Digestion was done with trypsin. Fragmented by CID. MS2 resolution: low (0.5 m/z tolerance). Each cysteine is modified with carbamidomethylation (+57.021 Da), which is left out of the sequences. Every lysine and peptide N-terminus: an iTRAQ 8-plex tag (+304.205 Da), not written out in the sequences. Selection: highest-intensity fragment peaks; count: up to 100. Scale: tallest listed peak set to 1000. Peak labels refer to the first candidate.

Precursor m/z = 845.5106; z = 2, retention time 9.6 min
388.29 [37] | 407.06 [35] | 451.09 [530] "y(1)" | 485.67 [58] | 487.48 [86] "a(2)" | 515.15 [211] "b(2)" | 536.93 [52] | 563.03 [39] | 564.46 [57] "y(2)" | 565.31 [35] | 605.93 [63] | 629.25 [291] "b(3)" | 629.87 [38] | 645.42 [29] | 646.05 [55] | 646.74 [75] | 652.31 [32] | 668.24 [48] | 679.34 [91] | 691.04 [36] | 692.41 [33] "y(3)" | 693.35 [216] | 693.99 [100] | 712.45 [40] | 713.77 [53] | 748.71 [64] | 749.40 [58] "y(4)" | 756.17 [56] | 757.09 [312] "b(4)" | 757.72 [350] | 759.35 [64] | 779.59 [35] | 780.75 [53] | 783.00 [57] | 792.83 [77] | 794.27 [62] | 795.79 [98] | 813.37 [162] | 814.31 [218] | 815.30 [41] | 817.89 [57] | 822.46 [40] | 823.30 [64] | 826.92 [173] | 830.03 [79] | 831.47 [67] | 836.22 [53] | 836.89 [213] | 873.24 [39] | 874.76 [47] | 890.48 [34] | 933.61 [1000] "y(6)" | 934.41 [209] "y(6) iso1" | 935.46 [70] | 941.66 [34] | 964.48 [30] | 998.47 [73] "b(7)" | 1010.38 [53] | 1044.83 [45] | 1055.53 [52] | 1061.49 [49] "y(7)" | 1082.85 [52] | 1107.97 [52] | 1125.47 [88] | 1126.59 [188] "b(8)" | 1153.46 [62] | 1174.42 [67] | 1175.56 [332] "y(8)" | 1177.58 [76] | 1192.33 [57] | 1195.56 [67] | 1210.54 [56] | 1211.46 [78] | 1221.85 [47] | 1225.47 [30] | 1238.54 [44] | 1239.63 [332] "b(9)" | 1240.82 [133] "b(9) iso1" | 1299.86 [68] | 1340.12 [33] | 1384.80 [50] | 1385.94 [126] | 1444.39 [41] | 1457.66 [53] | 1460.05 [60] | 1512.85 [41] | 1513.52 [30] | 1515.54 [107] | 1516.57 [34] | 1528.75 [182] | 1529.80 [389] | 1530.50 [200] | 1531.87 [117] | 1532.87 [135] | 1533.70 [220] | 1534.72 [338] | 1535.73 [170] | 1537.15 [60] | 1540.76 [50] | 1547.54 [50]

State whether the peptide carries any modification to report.
No, none.

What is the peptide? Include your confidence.
PINQPSGQIK
Match probability: 99%

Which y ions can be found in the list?
y1, y2, y3, y4, y6, y7 and y8.